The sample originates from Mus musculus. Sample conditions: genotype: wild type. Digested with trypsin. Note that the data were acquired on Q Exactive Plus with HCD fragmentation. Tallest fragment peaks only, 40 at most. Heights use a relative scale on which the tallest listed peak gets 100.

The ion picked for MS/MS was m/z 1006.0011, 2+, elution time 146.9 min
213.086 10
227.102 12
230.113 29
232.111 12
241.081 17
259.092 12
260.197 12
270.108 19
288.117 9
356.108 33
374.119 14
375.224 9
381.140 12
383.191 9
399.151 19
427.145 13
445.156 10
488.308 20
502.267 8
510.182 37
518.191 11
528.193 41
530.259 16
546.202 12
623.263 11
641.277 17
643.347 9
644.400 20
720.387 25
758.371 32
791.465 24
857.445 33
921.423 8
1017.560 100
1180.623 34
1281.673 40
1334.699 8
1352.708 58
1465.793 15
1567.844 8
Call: EEN(deam)ATIATYPEFGVLDLK - 99%
Modified residues: deamidation on N3
Formula: C91H139N19O32
Theoretical neutral mass: 2009.9834 Da
Error: +2.1 ppm
Intensity explained: 69%
Backbone bonds with an ion: 13 of 17
From protein: Sodium/potassium-transporting ATPase subunit beta-3 (Atp1b3, P97370)
Protein positions: 195-212
Order taken from the database: P10-E11, G13-V14, L17-K18
Explained peaks: 260.197 -> y2, 375.224 -> y3, 488.308 -> y4, 644.400 -> y6, 791.465 -> y7, 1017.560 -> y9, 1180.623 -> y10, 1281.673 -> y11, 1352.708 -> y12, 1465.793 -> y13, 259.092 -> b2, 374.119 -> b3, 445.156 -> b4, 546.202 -> b5, 1334.699 -> y12-18, 241.081 -> b2-18, 356.108 -> b3-18, 427.145 -> b4-18, 528.193 -> b5-18, 641.277 -> b6-18, 227.102 -> internal-PE, 270.108 -> internal-N(deam)AT-18, 288.117 -> internal-N(deam)AT, 530.259 -> internal-PEFGV, 643.347 -> internal-PEFGVL